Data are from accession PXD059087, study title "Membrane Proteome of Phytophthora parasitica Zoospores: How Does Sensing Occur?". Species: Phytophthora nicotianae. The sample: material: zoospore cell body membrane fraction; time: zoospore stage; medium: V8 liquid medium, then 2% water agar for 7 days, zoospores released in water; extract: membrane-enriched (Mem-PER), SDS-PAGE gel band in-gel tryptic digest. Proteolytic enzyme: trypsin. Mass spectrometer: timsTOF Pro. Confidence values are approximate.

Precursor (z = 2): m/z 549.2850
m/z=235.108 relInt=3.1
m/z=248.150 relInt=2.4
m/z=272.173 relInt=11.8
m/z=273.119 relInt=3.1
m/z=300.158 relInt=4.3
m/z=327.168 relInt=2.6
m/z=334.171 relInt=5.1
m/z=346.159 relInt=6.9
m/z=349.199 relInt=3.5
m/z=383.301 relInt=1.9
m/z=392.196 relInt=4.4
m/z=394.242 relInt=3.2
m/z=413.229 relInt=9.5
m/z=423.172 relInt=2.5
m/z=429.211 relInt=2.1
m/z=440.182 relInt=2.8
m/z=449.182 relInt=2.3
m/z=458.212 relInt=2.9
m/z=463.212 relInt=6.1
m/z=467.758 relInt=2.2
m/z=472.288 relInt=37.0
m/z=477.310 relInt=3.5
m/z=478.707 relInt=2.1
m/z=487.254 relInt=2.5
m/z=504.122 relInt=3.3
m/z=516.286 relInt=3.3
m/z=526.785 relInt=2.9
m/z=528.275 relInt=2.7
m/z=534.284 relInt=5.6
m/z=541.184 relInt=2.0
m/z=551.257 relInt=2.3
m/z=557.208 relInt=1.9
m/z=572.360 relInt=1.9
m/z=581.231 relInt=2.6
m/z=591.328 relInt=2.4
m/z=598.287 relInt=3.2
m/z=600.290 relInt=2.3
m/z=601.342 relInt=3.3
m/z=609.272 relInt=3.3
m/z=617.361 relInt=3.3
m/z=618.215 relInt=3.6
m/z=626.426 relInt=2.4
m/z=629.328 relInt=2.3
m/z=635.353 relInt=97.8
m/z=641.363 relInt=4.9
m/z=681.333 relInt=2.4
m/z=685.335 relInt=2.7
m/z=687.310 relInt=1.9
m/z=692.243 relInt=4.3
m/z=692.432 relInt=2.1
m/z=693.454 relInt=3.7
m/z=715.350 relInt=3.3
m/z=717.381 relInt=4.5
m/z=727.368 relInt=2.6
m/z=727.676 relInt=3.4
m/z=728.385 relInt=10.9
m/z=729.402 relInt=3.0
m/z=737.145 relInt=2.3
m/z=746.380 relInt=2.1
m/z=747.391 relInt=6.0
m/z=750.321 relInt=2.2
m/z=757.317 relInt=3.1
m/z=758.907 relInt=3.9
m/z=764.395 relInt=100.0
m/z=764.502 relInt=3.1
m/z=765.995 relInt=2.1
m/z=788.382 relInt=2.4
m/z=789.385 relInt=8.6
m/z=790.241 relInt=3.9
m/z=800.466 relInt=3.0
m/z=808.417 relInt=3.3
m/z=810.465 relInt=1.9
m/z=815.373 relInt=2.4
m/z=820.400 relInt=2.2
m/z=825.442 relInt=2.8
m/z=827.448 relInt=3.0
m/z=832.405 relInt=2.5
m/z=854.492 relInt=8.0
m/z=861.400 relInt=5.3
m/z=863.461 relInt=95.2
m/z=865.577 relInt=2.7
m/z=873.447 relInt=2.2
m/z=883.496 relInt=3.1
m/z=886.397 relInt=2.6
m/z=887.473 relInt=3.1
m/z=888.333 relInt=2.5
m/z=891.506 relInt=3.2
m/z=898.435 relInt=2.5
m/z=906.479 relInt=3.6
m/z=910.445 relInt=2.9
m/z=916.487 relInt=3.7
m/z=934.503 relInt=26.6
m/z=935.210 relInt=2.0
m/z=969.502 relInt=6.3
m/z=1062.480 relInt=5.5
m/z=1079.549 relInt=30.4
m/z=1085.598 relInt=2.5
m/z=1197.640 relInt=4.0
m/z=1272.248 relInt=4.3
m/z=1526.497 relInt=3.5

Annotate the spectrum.
272.17 → y2 +PR
472.29 → y4 +SI
635.35 → y5 +Y
764.40 → y6 +E
863.46 → y7 +V
934.50 → y8 +A
467.76 → y8^2+
235.11 → b2 +YA
334.17 → b3 +V
463.21 → b4 +E
746.38 → y6-18
916.49 → y8-18
300.16 → int AVE

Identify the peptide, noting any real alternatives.
YAVEYSIPR
Est. probability: 99%
Could also be: none

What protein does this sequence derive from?
Titin (L914_14944, W2MTN9), residues 2996 to 3004; it is shared, with other genes numbering 3.

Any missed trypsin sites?
No missed cleavages.